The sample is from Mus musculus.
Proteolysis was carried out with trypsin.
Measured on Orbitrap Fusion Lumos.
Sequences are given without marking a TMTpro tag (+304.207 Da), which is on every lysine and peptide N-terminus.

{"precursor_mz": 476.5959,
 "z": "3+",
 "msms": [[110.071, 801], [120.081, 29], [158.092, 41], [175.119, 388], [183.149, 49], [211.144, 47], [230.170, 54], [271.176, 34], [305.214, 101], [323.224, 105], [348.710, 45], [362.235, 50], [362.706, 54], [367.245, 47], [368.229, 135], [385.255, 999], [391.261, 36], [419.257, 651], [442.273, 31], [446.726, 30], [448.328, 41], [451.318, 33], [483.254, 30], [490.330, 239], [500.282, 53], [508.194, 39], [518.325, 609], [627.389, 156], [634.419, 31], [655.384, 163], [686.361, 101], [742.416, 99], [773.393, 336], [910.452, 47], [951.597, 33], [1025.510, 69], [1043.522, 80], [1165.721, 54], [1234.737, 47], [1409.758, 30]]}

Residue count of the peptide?
Residues: 9.

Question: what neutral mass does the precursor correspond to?
The value is 1426.766 Da, the product of (m/z − 1.00728) and 3.

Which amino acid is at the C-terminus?
Arginine, written R.

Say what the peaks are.
110.071 = imm H, 158.092 = y1-17, 175.119 = y1, 183.149 = internal PL-28, 211.144 = internal PL, 271.176 = y2-17, 305.214 = cleaved tag, 362.706 = b4-18^2, 367.245 = y3-18, 368.229 = y3-17, 385.255 = y3, 391.261 = a1, 419.257 = b1, 446.726 = y7-18^2, 483.254 = y4-17, 490.330 = a2, 500.282 = y4, 518.325 = b2, 627.389 = a3, 655.384 = b3, 686.361 = y5, 742.416 = b4, 773.393 = y6, 910.452 = y7, 1025.510 = b6-18, 1043.522 = b6

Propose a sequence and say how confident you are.
#1 NVHSWDPLR - high, 99%

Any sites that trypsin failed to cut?
Missed cleavages: none.

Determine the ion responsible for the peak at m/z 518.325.
That peak, m/z 518.325, is b2: the first 2 residues (NV), charge 1+.